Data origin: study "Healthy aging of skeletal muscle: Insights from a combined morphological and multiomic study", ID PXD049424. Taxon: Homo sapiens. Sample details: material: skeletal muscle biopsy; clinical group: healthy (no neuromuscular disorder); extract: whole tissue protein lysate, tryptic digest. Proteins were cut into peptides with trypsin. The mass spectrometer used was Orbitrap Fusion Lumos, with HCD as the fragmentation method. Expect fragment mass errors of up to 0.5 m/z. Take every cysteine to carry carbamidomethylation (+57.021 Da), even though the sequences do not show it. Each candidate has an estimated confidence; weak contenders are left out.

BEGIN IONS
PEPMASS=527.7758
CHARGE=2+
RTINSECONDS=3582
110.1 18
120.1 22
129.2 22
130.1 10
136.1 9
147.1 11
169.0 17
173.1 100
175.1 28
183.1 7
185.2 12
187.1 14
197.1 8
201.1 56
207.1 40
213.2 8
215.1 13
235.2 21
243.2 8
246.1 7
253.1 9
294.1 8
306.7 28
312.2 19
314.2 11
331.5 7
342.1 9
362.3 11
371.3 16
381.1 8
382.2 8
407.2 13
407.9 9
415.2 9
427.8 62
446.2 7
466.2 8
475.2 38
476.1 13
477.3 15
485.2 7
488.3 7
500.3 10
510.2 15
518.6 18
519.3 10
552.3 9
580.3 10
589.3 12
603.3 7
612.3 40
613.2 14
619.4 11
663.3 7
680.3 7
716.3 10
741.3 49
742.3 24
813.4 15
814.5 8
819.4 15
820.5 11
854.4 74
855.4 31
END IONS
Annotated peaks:
mz,ion
175.1,y1
312.2,y2
475.2,y3
612.3,y4
306.7,y4^2
741.3,y5
371.3,y5^2
854.4,y6
427.8,y6^2
477.3,y7^2
201.1,b2
314.2,b3
580.3,b5
294.1,y2-H2O
183.1,b2-H2O
173.1,a2
415.2,a4
552.3,a5
518.6,precursor-H2O^2
110.1,Imm-H
136.1,Imm-Y
476.1,y3 isotope
613.2,y4 isotope
742.3,y5 isotope
855.4,y6 isotope
Interpretation: TVIEHYHR (prob. 0.99)
Modifications: none
Formula: C47H71N15O13
Calculated monoisotopic mass: 1053.5356 Da
Mass error: +1.4 ppm
Explained intensity: 61%
Measured neutral mass: 1053.537 Da